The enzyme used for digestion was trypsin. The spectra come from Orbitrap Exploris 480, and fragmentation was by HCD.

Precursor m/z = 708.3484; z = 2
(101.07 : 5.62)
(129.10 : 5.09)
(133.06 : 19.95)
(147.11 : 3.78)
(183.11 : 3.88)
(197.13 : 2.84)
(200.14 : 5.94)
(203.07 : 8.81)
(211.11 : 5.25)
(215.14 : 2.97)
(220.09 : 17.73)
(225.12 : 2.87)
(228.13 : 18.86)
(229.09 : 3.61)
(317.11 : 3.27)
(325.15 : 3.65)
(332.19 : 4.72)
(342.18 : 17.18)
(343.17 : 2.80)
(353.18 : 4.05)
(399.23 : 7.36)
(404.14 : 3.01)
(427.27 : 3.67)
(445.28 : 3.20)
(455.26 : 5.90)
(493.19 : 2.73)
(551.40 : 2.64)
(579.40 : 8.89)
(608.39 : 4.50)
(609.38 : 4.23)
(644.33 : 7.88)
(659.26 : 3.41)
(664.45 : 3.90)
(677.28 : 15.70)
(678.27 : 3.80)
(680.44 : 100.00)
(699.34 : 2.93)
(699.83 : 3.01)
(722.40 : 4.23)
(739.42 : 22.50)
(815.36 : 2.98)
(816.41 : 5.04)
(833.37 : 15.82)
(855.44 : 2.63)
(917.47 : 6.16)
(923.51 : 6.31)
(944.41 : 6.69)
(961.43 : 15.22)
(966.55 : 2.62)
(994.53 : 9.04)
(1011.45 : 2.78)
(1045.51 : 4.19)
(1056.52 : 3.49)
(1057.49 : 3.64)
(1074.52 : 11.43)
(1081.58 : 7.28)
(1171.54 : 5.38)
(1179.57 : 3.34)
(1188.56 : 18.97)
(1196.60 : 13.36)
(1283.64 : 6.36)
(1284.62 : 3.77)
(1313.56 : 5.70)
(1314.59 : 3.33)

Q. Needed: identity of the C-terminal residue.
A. Asparagine (N).

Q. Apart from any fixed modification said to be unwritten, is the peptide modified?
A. No, nothing to report.

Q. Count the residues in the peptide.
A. Its length is 13 residues.

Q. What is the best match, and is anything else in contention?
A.
1. LNNLQRPSASDSN - 99%

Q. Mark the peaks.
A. 133.06 (y1) | 220.09 (y2) | 677.28 (y7) | 833.37 (y8) | 961.43 (y9) | 1074.52 (y10) | 1188.56 (y11) | 228.13 (b2) | 342.18 (b3) | 455.26 (b4) | 739.42 (b6) | 923.51 (b8) | 994.53 (b9) | 1081.58 (b10) | 1196.60 (b11) | 1283.64 (b12) | 203.07 (y2-NH3) | 317.11 (y3-H2O) | 404.14 (y4-H2O) | 659.26 (y7-H2O) | 815.36 (y8-H2O) | 944.41 (y9-NH3) | 1056.52 (y10-H2O) | 1057.49 (y10-NH3) | 1171.54 (y11-NH3) | 211.11 (b2-NH3) | 325.15 (b3-NH3) | 722.40 (b6-NH3) | 1179.57 (b11-NH3) | 200.14 (a2) | 427.27 (a4) | 966.55 (a9) | 699.34 (precursor-H2O++) | 699.83 (precursor-NH3++) | 229.09 (internal NN) | 101.07 (immonium Q)

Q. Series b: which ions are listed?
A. b2, b3, b4, b6, b8, b9, b10, b11 and b12.